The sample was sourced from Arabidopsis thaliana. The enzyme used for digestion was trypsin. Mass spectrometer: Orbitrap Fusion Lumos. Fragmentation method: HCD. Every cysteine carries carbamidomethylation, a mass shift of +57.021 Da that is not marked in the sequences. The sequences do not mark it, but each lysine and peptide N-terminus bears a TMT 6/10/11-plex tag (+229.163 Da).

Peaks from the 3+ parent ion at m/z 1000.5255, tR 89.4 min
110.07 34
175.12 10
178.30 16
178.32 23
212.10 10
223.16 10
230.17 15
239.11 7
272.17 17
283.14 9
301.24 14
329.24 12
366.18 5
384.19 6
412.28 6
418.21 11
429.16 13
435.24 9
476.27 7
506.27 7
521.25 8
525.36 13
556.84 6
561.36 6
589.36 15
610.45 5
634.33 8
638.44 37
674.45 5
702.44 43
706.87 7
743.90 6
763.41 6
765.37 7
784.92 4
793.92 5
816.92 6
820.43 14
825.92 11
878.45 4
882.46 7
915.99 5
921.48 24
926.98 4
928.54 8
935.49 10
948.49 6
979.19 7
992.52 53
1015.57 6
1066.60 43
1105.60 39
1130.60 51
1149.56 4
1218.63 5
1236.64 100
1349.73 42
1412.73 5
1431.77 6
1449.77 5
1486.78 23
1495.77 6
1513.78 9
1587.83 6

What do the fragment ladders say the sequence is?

The precursor has m/z 1000.5255 and charge 3+, which gives a neutral mass of 2998.555 Da.

y ladder from the C-terminus, baseline water + proton = 19.018:
y1 175.12: +156.10 = R
y3 435.24: +260.12 = maybe L/I + M(+15.99), or P + Y; order not shown
y4 506.27: +71.03 = A
y(n) 763.41: +257.14 = maybe R + T; order not shown
y(n) 820.43: +57.02 = G
y(n) 921.48: +101.05 = T
y(n) 992.52: +71.04 = A
y(n) 1105.60: +113.08 = L/I
y(n) 1236.64: +131.04 = M
y(n) 1349.73: +113.09 = L/I
y(n) 1486.78: +137.05 = H
y(n) 1587.83: +101.05 = T
Gap from the last y ion to MH+: 1411.73 = a gap, not read here

b series | from N-terminus | start H+ (1.007):
b1 329.24: +328.23 = V with the terminal +229.16
b2 476.27: +147.03 = M(+15.99)
b3 589.36: +113.09 = L/I
b4 702.44: +113.08 = L/I
b6 928.54: +226.10 = maybe E + P; order not shown
b7 1015.57: +87.03 = S
b8 1130.60: +115.03 = D
b(n) 1412.73: +282.13 = a gap, not read here
b(n) 1513.78: +101.05 = T

From these steps alone: VM[Oxidation]LL<gap 226.10>SD<gap 282.13>THLMLATG<gap 257.14>A<gap 260.12>R. Each L may be isoleucine.

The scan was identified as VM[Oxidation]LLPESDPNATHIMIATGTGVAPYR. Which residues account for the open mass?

PE accounts for the 226.10 gap (calc. 226.095).
PNA accounts for the 282.13 gap (calc. 282.133).
TGV accounts for the 257.14 gap (calc. 257.138).
PY accounts for the 260.12 gap (calc. 260.116).
Total: 2998.546 Da calculated, 2998.555 Da from the precursor.

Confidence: very high, 99%
Marked peaks:
1236.64  y12
992.52  y10
1130.60  b8
1066.60  b8-CH4SO
702.44  b4
1349.73  y13
1105.60  y11
638.44  b4-CH4SO
110.07  Imm-H
921.48  y9
1486.78  y14
589.36  b3
230.17  cleaved tag
820.43  y8
301.24  a1
525.36  b3-CH4SO
429.16  internal PESD
329.24  b1
418.21  y3-NH3
825.92  b13(2+)
935.49  y18(2+)
175.12  y1
212.10  internal PN
1513.78  b12
283.14  internal PNA
435.24  y3
521.25  internal PNATH
928.54  b6
634.33  internal PNATHI
882.46  b14(2+)
506.27  y4
979.19  p-CH4SO(3+)
239.11  internal TH
476.27  b2
1587.83  y15
1495.77  b12-H2O
412.28  b2-CH4SO
384.19  internal PNAT
816.92  b13-H2O(2+)
743.90  y14(2+)
763.41  y7
1015.57  b7
561.36  a3
1449.77  b12-CH4SO
1218.63  y12-H2O
1412.73  b11
674.45  a4
926.98  y18-NH3(2+)
1149.56  y22(2+)
878.45  y17-NH3(2+)